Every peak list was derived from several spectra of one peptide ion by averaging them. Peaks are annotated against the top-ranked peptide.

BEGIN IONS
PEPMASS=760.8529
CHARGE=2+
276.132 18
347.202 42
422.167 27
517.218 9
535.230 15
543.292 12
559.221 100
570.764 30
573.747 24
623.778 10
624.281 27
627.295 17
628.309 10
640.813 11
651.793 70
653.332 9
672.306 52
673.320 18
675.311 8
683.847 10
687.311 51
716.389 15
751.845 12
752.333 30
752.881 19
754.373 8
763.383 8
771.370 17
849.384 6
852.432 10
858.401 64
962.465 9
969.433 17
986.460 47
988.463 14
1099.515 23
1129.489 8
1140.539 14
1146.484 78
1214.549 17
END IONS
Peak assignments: [(422.167, "y3+"), (559.221, "y4+"), (672.306, "y5+"), (771.370, "y6+"), (858.401, "y7+"), (986.460, "y8+"), (1146.484, "y9+"), (573.747, "y9++"), (651.793, "y11++"), (687.311, "y12++"), (276.132, "b3+"), (535.230, "b5+"), (849.384, "b8+"), (962.465, "b9+"), (1099.515, "b10+"), (1214.549, "b11+"), (969.433, "y8-NH3+"), (517.218, "b5-H2O+"), (751.845, "p-H2O++"), (752.333, "p-NH3++"), (673.320, "y5+ 13C")]
Suggested sequence: FAGVC[+57.0215]QSVLHDC[+57.0215]K
Match probability: 99%
Lower-ranked matches: -
Chemical formula: C64H101N19O20S2
Monoisotopic mass: 1519.6912 Da
Explained intensity: 71%
Bond coverage: 11 of 12
Order taken from the database: C12-K13

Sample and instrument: The sample comes from Zea mays. The peptide ions were fragmented by CID.